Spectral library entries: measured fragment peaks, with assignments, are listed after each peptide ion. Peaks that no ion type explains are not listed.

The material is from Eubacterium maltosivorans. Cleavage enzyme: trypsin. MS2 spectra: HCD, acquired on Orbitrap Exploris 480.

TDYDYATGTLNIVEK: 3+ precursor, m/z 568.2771
129.102 -> 69 [y1-H2O+]
136.076 -> 100 [Y immonium]
189.087 -> 32 [a2+]
217.082 -> 40 [b2+]
375.222 -> 42 [y3+]
488.306 -> 25 [y4+]
495.169 -> 58 [b4+]
602.354 -> 54 [y5+]
715.439 -> 40 [y6+]
816.497 -> 32 [y7+]
873.495 -> 57 [y8+]
956.544 -> 31 [y9-H2O+]
974.553 -> 30 [y9+]
Confidence: very strong

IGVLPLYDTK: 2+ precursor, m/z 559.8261
129.102 -> 9 [y1-H2O+]
147.113 -> 9 [y1+]
171.112 -> 22 [b2+]
211.144 -> 10 [internal-LP]
248.159 -> 18 [y2+]
270.180 -> 44 [b3+]
489.233 -> 18 [internal-PLYD]
526.246 -> 12 [y4+]
736.386 -> 100 [y6+]
849.469 -> 27 [y7+]
1005.560 -> 21 [y9+]
Confidence: very strong